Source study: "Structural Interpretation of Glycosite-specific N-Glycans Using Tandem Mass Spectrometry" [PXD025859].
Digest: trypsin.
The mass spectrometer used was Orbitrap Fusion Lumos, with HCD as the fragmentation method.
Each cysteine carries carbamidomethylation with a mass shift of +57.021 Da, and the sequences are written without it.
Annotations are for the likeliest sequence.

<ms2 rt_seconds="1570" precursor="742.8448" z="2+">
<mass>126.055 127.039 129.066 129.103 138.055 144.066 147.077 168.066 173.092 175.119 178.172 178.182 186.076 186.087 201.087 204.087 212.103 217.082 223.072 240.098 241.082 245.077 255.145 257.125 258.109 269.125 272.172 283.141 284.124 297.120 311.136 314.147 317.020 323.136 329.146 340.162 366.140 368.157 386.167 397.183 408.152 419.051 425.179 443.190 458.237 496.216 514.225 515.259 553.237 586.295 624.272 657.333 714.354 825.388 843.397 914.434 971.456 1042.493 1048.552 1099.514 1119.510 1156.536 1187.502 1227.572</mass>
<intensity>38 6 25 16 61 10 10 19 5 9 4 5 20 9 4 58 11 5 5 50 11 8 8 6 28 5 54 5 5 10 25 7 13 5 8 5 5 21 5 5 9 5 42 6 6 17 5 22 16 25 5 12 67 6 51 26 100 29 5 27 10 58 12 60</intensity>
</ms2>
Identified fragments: [(175.119, "y(1)"), (272.172, "y(2)"), (458.237, "y(4)"), (515.259, "y(5)"), (586.295, "y(6)"), (657.333, "y(7)"), (714.354, "y(8)"), (843.397, "y(9)"), (914.434, "y(10)"), (971.456, "y(11)"), (1042.493, "y(12)"), (1099.514, "y(13)"), (1156.536, "y(14)"), (1227.572, "y(15)"), (258.109, "b(2)"), (329.146, "b(3)"), (386.167, "b(4)"), (443.190, "b(5)"), (514.225, "b(6)"), (255.145, "y(2)-NH3"), (825.388, "y(9)-H2O"), (240.098, "b(2)-H2O"), (241.082, "b(2)-NH3"), (311.136, "b(3)-H2O"), (368.157, "b(4)-H2O"), (425.179, "b(5)-H2O"), (496.216, "b(6)-H2O"), (553.237, "b(7)-H2O"), (624.272, "b(8)-H2O"), (129.066, "internal-AG"), (173.092, "internal-AE-CO"), (186.087, "internal-AGG"), (201.087, "internal-AE"), (257.125, "internal-QAG"), (284.124, "internal-GEP"), (314.147, "internal-QAGG")]
Proposed peptides:
1) EQAGGAGAEGAAGGEPR | 0.99
Modified residues: none
Chemical formula: C58H93N21O25
Calculated mass: 1483.6651 Da
Mass error: +6.7 ppm
Explained intensity: 70%
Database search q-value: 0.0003
Protein: Myristoylated alanine-rich C-kinase substrate (Marcks, P26645)
Position in protein: 203-219
Species: Mus musculus
Precursor neutral mass: 1483.675 Da
Cleavage: one end was not made by the enzyme
Order taken from the database: E1-Q2, G14-E15